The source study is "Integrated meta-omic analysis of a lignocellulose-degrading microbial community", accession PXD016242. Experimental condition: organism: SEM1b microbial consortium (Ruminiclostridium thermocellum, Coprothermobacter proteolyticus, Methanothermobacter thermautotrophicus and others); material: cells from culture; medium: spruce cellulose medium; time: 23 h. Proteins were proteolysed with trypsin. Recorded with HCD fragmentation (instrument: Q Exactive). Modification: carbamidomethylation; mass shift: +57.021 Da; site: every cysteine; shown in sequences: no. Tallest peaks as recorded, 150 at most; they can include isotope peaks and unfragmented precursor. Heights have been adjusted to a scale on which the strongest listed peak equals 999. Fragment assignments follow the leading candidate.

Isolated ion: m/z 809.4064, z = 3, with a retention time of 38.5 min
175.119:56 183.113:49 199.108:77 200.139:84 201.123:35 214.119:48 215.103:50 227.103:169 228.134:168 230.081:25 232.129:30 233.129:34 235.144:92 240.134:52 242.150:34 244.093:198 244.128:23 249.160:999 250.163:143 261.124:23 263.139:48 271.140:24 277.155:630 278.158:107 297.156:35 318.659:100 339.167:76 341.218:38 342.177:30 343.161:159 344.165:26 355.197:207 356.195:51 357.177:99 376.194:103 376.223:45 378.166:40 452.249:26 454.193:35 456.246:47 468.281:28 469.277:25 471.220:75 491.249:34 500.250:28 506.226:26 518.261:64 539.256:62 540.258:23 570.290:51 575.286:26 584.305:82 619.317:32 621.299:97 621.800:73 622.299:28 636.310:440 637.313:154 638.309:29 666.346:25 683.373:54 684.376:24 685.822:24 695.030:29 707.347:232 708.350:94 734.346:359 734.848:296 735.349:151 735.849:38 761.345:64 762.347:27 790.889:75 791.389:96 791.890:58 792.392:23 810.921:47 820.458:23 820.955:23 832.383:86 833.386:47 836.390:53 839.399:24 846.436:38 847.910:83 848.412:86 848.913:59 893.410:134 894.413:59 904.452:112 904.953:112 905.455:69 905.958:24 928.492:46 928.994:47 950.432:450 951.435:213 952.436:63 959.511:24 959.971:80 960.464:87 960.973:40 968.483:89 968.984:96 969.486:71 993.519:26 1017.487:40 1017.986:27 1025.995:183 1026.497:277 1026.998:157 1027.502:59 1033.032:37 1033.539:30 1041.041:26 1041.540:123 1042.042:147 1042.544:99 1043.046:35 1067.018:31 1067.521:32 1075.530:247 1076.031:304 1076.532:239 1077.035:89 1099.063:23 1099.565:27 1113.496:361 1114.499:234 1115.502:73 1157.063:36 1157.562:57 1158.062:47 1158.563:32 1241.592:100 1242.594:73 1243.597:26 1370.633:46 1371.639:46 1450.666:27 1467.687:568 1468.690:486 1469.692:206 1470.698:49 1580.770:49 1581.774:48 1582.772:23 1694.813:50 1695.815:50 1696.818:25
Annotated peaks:
  175.119 y1
  376.194 y4
  539.256 y5
  636.310 y6
  318.659 y6(2+)
  707.347 y7
  836.390 y8
  893.410 y9
  950.432 y10
  1113.496 y11
  1241.592 y12
  621.299 y12(2+)
  1370.633 y13
  685.822 y13(2+)
  1467.687 y14
  734.346 y14(2+)
  1580.770 y15
  790.889 y15(2+)
  1694.813 y16
  847.910 y16(2+)
  904.452 y17(2+)
  968.483 y18(2+)
  1075.530 y20(2+)
  1157.063 y21(2+)
  277.155 b2
  376.223 b3
  491.249 b4
  846.436 b7
  959.511 b8
  261.124 y5-H2O(2+)
  1450.666 y14-NH3
  839.399 y16-NH3(2+)
  959.971 y18-NH3(2+)
  1017.487 b18-NH3(2+)
  249.160 a2
  199.108 int. PE-CO
  200.139 int. LN-CO
  215.103 int. VD
  227.103 int. PE
  228.134 int. LN
  235.144 int. YV-CO
  242.150 int. QL
  244.093 int. DQ
  263.139 int. YV
  341.218 int. LNL
  343.161 int. VDQ
  355.197 int. PEK
  356.195 int. QLN
  357.177 int. DQL
  378.166 int. YVD
  456.246 int. VDQL
  468.281 int. LPEK
  469.277 int. QLNL
  471.220 int. DQLN
  506.226 int. YVDQ
  518.261 int. PEKY
  575.286 int. PEKYG
  250.163 a2 iso1
  278.158 b2 iso1
  344.165 int. VDQ iso1
  540.258 y5 iso1
  621.800 y12(2+) iso1
  622.299 y12(2+) iso2
  637.313 y6 iso1
  708.350 y7 iso1
  734.848 y14(2+) iso1
  735.349 y14(2+) iso2
  735.849 y14(2+) iso3
  791.389 y15(2+) iso1
  791.890 y15(2+) iso2
  792.392 y15(2+) iso3
  848.412 y16(2+) iso1
  848.913 y16(2+) iso2
  894.413 y9 iso1
  904.953 y17(2+) iso1
  905.455 y17(2+) iso2
  905.958 y17(2+) iso3
  951.435 y10 iso1
  952.436 y10 iso2
  960.464 y18-NH3(2+) iso1
  960.973 y18-NH3(2+) iso2
  968.984 y18(2+) iso1
  969.486 y18(2+) iso2
  1017.986 b18-NH3(2+) iso1
  1076.031 y20(2+) iso1
  1076.532 y20(2+) iso2
  1077.035 y20(2+) iso3
  1114.499 y11 iso1
  1115.502 y11 iso2
  1157.562 y21(2+) iso1
  1158.062 y21(2+) iso2
  1158.563 y21(2+) iso3
  1242.594 y12 iso1
  1243.597 y12 iso2
  1371.639 y13 iso1
  1468.690 y14 iso1
  1469.692 y14 iso2
  1470.698 y14 iso3
  1581.774 y15 iso1
  1582.772 y15 iso2
  1695.815 y16 iso1
  1696.818 y16 iso2
Best candidate: LYVDQLNLPEKYGGEAPYGGSR (99%)
PTMs: none; Elemental formula: C109H164N28O35; Theoretical neutral mass: 2425.1914 Da; Mass error: +2.5 ppm; Share of listed intensity explained: 82%; Order not fixed by the main ion series: G19-S21